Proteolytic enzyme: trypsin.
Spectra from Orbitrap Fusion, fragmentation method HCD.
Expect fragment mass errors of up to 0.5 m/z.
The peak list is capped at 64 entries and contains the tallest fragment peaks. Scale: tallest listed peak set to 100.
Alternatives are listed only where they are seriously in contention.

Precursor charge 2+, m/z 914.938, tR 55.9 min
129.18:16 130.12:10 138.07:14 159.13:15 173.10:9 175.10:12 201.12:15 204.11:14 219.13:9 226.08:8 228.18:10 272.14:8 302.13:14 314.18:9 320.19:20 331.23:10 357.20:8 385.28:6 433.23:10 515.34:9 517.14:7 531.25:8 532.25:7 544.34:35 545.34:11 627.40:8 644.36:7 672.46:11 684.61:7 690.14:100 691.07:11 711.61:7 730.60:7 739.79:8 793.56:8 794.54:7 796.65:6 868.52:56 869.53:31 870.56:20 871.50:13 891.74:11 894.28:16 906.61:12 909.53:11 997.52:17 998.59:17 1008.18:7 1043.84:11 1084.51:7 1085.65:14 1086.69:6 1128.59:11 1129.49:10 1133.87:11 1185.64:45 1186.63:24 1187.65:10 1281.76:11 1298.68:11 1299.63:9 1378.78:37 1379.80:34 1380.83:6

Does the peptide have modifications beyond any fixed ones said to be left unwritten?
No, none to report.

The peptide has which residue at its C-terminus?
R, that is, arginine.

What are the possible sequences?
AELNCLGMEPVQPANSR
Probability: 0.99
Alternatives: nothing close

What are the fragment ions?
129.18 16 ?
130.12 10 ?
138.07 14 ?
159.13 15 ?
173.10 9 a2
175.10 12 y1
201.12 15 b2
204.11 14 ?
219.13 9 ?
226.08 8 ?
228.18 10 ?
272.14 8 ?
302.13 14 ?
314.18 9 b3
320.19 20 ?
331.23 10 ?
357.20 8 ?
385.28 6 ?
433.23 10 ?
515.34 9 ?
517.14 7 ?
531.25 8 b5
532.25 7 ?
544.34 35 y5
545.34 11 y5 M+1
627.40 8 b6-17
644.36 7 b6
672.46 11 y6
684.61 7 ?
690.14 100 ?
691.07 11 ?
711.61 7 ?
730.60 7 ?
739.79 8 ?
793.56 8 ?
794.54 7 ?
796.65 6 ?
868.52 56 y8
869.53 31 y8 M+1
870.56 20 ?
871.50 13 ?
891.74 11 ?
894.28 16 ?
906.61 12 ?
909.53 11 ?
997.52 17 y9
998.59 17 ?
1008.18 7 ?
1043.84 11 ?
1084.51 7 ?
1085.65 14 ?
1086.69 6 ?
1128.59 11 y10
1129.49 10 ?
1133.87 11 ?
1185.64 45 y11
1186.63 24 y11 M+1
1187.65 10 ?
1281.76 11 y12-17
1298.68 11 y12
1299.63 9 y12 M+1
1378.78 37 ?
1379.80 34 ?
1380.83 6 ?

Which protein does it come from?
Chromodomain-helicase-DNA-binding protein 8 (Chd8, Q09XV5), residues 2376 to 2392.